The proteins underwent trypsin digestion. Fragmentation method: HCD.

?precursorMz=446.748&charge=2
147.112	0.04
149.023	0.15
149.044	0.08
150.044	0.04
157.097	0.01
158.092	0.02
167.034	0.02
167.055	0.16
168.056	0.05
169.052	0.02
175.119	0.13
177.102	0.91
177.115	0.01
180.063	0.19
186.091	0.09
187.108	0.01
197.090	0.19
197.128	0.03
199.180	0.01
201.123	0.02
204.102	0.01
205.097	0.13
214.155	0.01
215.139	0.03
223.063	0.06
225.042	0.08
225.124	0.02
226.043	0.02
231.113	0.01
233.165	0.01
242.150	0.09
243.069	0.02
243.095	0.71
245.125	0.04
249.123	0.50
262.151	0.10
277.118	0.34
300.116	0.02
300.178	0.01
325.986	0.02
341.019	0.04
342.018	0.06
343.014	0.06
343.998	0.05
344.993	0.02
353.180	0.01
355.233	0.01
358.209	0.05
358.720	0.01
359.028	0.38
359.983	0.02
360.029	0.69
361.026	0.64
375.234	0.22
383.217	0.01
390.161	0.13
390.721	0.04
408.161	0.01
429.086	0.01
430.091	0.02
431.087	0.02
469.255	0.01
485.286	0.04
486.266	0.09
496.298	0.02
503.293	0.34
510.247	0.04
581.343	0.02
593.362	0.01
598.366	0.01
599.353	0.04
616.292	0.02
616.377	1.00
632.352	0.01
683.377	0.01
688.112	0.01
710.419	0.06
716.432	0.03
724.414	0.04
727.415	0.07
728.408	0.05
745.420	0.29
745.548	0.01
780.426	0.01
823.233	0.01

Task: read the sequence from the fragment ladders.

A precursor at m/z 446.748 with charge 2+ means a neutral mass of 891.481 Da.

The y-ion series, read from the C-terminus, with a start of 19.018 (water plus a proton):
y1 175.119: +156.101 = R
y2 262.151: +87.032 = S
y3 375.234: +113.083 = L/I
y4 503.293: +128.059 = Q
y5 616.377: +113.084 = L/I
y6 745.420: +129.043 = E
The gap from the last y ion to the whole peptide (MH+) is 147.07, which corresponds to F

The matching peptide is FELQLSR; 891.481 Da is its calculated mass. The masses do not tell L from I, so that choice is not read from the ladders.

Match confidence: firm, 99%
Peaks accounted for: 158.092 is y1-NH3, 175.119 is y1, 245.125 is y2-NH3, 249.123 is a2, 262.151 is y2, 277.118 is b2, 300.178 is y5-NH3 2+, 355.233 is internal-LQL, 358.209 is y3-NH3, 375.234 is y3, 485.286 is y4-H2O, 486.266 is y4-NH3, 503.293 is y4, 598.366 is y5-H2O, 599.353 is y5-NH3, 616.377 is y5, 727.415 is y6-H2O, 745.420 is y6